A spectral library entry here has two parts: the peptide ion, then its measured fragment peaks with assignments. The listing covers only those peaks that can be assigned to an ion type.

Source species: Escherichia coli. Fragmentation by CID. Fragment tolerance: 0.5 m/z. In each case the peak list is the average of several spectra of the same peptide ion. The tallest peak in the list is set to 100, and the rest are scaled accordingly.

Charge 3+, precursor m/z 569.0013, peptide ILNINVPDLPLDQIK
357.40 Th, 48 y6^2+
413.80 Th, 8 y7^2+
454.20 Th, 5 b4
487.70 Th, 6 b9-H2O^2+
496.90 Th, 12 b9^2+
503.30 Th, 12 y4
511.00 Th, 12 y9-H2O^2+
519.90 Th, 100 y9^2+
616.40 Th, 19 y5
617.50 Th, 5 y5 isotope
650.30 Th, 23 b6-NH3 or b12-H2O^2+
667.40 Th, 47 b6
668.40 Th, 9 b6 isotope
713.40 Th, 69 y6
714.50 Th, 16 y6 isotope
739.80 Th, 8 y13^2+
879.50 Th, 37 b8
880.50 Th, 10 b8 isotope
975.50 Th, 4 b9-NH3
992.50 Th, 22 b9
993.60 Th, 10 b9 isotope
1038.50 Th, 9 y9
Conf.: high

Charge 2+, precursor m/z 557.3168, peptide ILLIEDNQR
199.10 Th, 10 a2
227.10 Th, 25 b2
312.30 Th, 10 a3
322.30 Th, 3 b3-H2O
340.20 Th, 23 b3
453.40 Th, 6 b4
532.30 Th, 21 y4
533.20 Th, 4 y4 isotope
582.30 Th, 8 b5
643.30 Th, 3 y5-H2O
661.30 Th, 42 y5
757.40 Th, 4 y6-NH3
774.40 Th, 100 y6
775.50 Th, 26 y6 isotope
887.50 Th, 23 y7
888.50 Th, 7 y7 isotope
Conf.: high

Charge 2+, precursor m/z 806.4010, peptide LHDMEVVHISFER
366.30 Th, 16 b3
538.50 Th, 62 y4
623.90 Th, 9 y10^2+
651.50 Th, 23 y5
681.50 Th, 17 y11^2+
725.50 Th, 30 b6
726.40 Th, 10 b6 isotope
788.70 Th, 100 y6
887.50 Th, 55 y7
888.50 Th, 17 y7 isotope
961.50 Th, 24 b8
986.60 Th, 25 y8
1074.60 Th, 26 b9
1075.70 Th, 11 b9 isotope
1246.70 Th, 17 y10
1361.70 Th, 44 y11
1362.60 Th, 18 y11 isotope
1437.80 Th, 11 b12
Conf.: high

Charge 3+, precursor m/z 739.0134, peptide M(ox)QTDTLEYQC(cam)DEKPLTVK
259.10 Th, 8 b2-NH3
276.10 Th, 10 b2
359.10 Th, 5 b3-H2O
557.30 Th, 8 y5
609.30 Th, 9 y10^2+
691.00 Th, 37 y11^2+
755.50 Th, 8 y12^2+
812.00 Th, 18 y13^2+
862.60 Th, 21 y14^2+
920.10 Th, 52 y15^2+
961.60 Th, 50 y16-H2O^2+
970.60 Th, 100 y16^2+
Conf.: high

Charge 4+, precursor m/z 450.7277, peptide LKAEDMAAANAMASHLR
348.00 Th, 9 y10^3+
380.40 Th, 12 b7^2+
393.50 Th, 9 y7^2+
485.90 Th, 52 y9^2+
512.20 Th, 16 y4
513.30 Th, 5 y4 isotope
521.30 Th, 100 y10^2+
556.90 Th, 52 y11^2+
583.30 Th, 7 y5
584.20 Th, 3 y5 isotope
688.40 Th, 17 b6 or b14^2+
714.40 Th, 3 y6
759.40 Th, 8 b7
Conf.: high

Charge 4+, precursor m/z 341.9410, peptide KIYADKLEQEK
136.00 Th, 15 immonium Y
242.20 Th, 11 b2
276.10 Th, 5 y2
321.00 Th, 15 y8^3+
375.40 Th, 21 y9^3+
387.90 Th, 11 y6^2+
404.10 Th, 4 y3
405.10 Th, 30 b3
406.20 Th, 6 b3 isotope
436.50 Th, 26 y7-H2O^2+ or y7-NH3^2+
445.30 Th, 100 y7^2+
476.30 Th, 3 b4
480.90 Th, 66 y8^2+
Conf.: high